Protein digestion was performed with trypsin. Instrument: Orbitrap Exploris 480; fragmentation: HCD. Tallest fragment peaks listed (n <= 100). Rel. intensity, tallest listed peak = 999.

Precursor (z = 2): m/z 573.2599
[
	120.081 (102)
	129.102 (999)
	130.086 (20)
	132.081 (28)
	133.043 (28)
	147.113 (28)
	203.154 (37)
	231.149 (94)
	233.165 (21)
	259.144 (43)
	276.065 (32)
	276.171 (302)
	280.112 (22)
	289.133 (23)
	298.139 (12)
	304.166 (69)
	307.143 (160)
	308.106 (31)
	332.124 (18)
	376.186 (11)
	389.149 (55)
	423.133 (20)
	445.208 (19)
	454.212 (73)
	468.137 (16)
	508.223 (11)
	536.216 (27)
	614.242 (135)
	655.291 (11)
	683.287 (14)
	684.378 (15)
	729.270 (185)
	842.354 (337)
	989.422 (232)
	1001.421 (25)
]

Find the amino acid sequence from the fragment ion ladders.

The neutral mass calculated from the precursor m/z 573.2599 and charge 2+ is 1144.505 Da.

y series, C-terminal end first, starting from the mass of water plus a proton (19.018):
y1 147.113: +128.095 = K
y2 307.143: +160.030 = C(+57.02)
y3 454.212: +147.069 = F
y4 614.242: +160.030 = C(+57.02)
y5 729.270: +115.028 = D
y6 842.354: +113.084 = L/I
y7 989.422: +147.068 = F
From the final y ion to the whole peptide (MH+): 156.09 = V with the terminal +57.02

Calculated mass 1144.505 Da; matched peptide (cam)-VFLDC(cam)FC(cam)K. The mass differences alone cannot distinguish L from I.

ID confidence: very likely, 85%
Identified fragments: 147.113 (y1); 307.143 (y2); 454.212 (y3); 614.242 (y4); 729.270 (y5); 842.354 (y6); 989.422 (y7); 304.166 (b2); 130.086 (y1-17); 289.133 (y2-18); 129.102 (a1); 276.171 (a2); 276.065 (internal DC(cam)); 280.112 (internal C(cam)F-28); 308.106 (internal C(cam)F); 376.186 (internal FLD); 389.149 (internal LDC(cam)); 423.133 (internal DC(cam)F); 468.137 (internal C(cam)FC(cam)); 536.216 (internal FLDC(cam)); 120.081 (immonium F); 133.043 (immonium C(cam))